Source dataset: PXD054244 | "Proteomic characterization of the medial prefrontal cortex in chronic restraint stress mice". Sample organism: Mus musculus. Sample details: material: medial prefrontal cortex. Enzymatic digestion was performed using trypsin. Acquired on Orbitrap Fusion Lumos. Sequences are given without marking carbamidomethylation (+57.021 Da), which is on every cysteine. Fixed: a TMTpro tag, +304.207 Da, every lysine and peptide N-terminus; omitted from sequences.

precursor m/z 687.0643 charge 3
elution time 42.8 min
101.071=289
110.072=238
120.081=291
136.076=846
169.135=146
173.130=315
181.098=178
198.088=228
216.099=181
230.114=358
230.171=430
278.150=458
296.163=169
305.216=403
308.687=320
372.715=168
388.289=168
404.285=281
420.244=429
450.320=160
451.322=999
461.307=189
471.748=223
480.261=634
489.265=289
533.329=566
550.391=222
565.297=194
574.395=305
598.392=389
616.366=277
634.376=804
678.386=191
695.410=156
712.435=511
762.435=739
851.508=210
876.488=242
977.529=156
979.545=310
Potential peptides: {"DLTQNTAVSINFK": "99%"}
Mods: only the fixed ones
Molecular formula: C79[13C]14H153N19[15N]4O28
Calculated monoisotopic mass: 2058.1607 Da
Protein match: 5'-3' exoribonuclease 2 (Xrn2, Q9DBR1)
Position in protein: 744-756
Taxon: Mus musculus
Fragment matches: y1 = 451.322; b3 = 634.376; b4 = 762.435; b2 = 533.329; y3 = 712.435; b1 = 420.244; tag ion = 305.216; y2 = 598.392; int(TQ) = 230.114; immonium F = 120.081; immonium Q = 101.071; b3-H2O = 616.366; b5 = 876.488; int(NT-H2O) = 198.088; int(NT) = 216.099; y3-NH3 = 695.410; b6 = 977.529